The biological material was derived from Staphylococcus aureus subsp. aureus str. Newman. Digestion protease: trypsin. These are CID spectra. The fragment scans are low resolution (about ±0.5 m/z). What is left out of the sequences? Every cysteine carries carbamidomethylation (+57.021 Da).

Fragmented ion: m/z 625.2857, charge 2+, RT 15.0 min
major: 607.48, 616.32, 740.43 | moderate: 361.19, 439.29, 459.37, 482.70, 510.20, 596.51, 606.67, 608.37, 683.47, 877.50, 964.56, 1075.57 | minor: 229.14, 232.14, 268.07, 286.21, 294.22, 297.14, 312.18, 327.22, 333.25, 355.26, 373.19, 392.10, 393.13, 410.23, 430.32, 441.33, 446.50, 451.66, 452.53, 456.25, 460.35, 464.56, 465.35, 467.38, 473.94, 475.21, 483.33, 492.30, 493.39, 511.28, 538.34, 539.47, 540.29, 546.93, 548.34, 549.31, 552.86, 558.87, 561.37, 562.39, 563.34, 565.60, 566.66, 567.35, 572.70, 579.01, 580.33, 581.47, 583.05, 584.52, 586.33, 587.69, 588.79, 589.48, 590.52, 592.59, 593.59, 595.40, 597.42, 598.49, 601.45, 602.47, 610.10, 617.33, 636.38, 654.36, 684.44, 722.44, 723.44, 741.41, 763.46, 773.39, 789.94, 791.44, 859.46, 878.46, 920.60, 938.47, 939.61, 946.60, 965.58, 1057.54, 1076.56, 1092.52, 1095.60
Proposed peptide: GPMSHGSHFHR [99%]
Calculated mass: 1248.5571 Da
Explained intensity: 59%
Bonds covered: 9 of 10
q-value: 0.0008
Taxon: Staphylococcus aureus
Order not shown by the fragments: G1-P2
Peak identities:
| m/z | ion |
|---|---|
| 616.32 | precursor-H2O++ |
| 740.43 | y6 |
| 482.70 | y8++ |
| 877.50 | y7 |
| 596.51 | y4 |
| 1075.57 | b10 |
| 964.56 | y8 |
| 439.29 | y7++ |
| 459.37 | y3 |
| 510.20 | b5 |
| 683.47 | y5 |
| 938.47 | b9 |
| 548.34 | y9++ |
| 492.30 | b5-H2O |
| 741.41 | y6 iso1 |
| 597.42 | y4 iso1 |
| 791.44 | b8 |
| 312.18 | y2 |
| 859.46 | y7-H2O |
| 460.35 | y3 iso1 |
| 567.35 | b6 |
| 878.46 | y7 iso1 |
| 965.58 | y8 iso1 |
| 373.19 | b4 |
| 1076.56 | b10 iso1 |
| 654.36 | b7 |
| 1095.60 | y9 |
| 1057.54 | b10-H2O |
| 511.28 | b5 iso1 |
| 684.44 | y5 iso1 |
| 493.39 | b5-H2O iso1 |
| 939.61 | b9 iso1 |